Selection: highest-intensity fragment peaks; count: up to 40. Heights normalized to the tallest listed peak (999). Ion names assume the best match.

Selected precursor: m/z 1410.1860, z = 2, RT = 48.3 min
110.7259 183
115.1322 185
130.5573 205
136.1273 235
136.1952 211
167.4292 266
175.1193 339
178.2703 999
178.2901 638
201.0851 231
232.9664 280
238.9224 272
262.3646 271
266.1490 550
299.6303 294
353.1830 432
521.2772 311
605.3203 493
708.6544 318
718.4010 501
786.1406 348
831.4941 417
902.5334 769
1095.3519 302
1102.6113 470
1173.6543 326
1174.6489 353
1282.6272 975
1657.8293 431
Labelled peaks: 175.1193 is y1 +R; 605.3203 is y5; 718.4010 is y6 +L; 831.4941 is y7 +L; 902.5334 is y8 +A; 1102.6113 is y10 +AE; 1173.6543 is y11 +A; 1657.8293 is y15; 1282.6272 is y25(2+); 353.1830 is b4; 521.2772 is b6 +PA; 201.0851 is internal-EA; 266.1490 is internal-PPA; 1174.6489 is y11 M+1
Proposed peptide: PASPPAPSGSQQGPEEEAAEALLTETVR
P(correct): 90%
Alternatives: n/a
PTMs: none
Elemental formula: C119H191N33O46
Monoisotopic mass: 2818.3621 Da
Precursor error: -1.6 ppm
Cleavages seen: 11 of 27
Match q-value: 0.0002
Organism: Homo sapiens
Order not fixed by the main ion series: P1-S3, P5-A6, P7-G13, P14-E17, A19-E20, T24-V27

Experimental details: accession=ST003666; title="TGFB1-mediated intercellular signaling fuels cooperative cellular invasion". Sample from Homo sapiens. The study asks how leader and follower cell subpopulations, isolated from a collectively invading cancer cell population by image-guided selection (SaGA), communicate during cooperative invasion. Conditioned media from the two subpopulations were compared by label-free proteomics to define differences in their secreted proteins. Conditioned media from leader and follower cultures; label-free LC-MS/MS proteomics on Orbitrap Fusion Lumos, searched against human UniProtKB/Swiss-Prot. Sample conditions: material: conditioned medium; strain: follower subpopulation. Proteins were proteolysed with trypsin. The instrument in this experiment was Thermo Orbitrap Fusion Lumos Tribrid; ions were fragmented by HCD.